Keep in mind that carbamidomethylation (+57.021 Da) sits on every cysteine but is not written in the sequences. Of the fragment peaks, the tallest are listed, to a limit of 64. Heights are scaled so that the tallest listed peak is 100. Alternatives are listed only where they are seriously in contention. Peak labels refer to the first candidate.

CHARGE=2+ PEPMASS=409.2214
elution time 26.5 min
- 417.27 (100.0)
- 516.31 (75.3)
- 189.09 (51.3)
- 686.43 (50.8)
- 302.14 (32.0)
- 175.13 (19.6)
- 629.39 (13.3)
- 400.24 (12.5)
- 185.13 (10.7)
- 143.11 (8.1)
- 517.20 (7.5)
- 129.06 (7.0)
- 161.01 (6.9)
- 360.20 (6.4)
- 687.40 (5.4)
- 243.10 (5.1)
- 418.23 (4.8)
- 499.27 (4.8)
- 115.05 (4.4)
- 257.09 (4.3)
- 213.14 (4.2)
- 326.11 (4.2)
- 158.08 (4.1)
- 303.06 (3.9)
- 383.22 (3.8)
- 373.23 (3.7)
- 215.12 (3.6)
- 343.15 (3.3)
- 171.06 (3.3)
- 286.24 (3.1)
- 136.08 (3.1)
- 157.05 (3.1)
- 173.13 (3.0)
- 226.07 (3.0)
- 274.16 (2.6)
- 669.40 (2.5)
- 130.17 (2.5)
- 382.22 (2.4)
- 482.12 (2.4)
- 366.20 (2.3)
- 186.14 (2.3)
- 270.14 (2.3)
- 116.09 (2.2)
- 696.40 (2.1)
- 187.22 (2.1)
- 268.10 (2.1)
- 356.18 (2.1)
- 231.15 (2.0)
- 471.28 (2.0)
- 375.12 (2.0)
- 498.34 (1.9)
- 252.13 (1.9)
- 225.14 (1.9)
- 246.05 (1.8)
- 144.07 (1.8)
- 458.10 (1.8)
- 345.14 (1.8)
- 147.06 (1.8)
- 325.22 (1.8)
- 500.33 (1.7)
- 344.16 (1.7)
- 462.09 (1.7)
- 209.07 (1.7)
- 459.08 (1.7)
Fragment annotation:
m/z 158.08: y1-NH3
m/z 161.01: a2
m/z 171.06: b2-H2O
m/z 175.13: y1
m/z 189.09: b2
m/z 274.16: a3
m/z 286.24: y2-NH3
m/z 302.14: b3
m/z 343.15: y3-NH3
m/z 360.20: y3
m/z 373.23: a4
m/z 383.22: b4-H2O
m/z 417.27: y4
m/z 418.23: y4 iso1
m/z 499.27: y5-NH3
m/z 500.33: y5-NH3 iso1
m/z 516.31: y5
m/z 517.20: y5 iso1
m/z 629.39: y6
m/z 669.40: y7-NH3
m/z 686.43: y7
m/z 687.40: y7 iso1
Interpretation: MGLVGGQR
Estimated confidence: confident, 99%
Mods: none
Molecular formula: C33H60N12O10S
Calculated mass: 816.4276 Da
Share of listed intensity explained: 75%
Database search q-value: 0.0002
Neutral mass: 816.428 Da
Order not shown by the fragments: G6-Q7

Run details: Organisms in this study: Rhizobium sp. Leaf68 and Sphingomonas sp. Leaf257. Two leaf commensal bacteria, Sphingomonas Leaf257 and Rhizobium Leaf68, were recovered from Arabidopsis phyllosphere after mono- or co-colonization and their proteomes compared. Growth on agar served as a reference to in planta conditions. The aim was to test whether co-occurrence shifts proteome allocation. Protein cleavage by trypsin. Fragmentation was carried out by HCD, with Orbitrap Fusion as the instrument. Fragment tolerance: 0.5 m/z.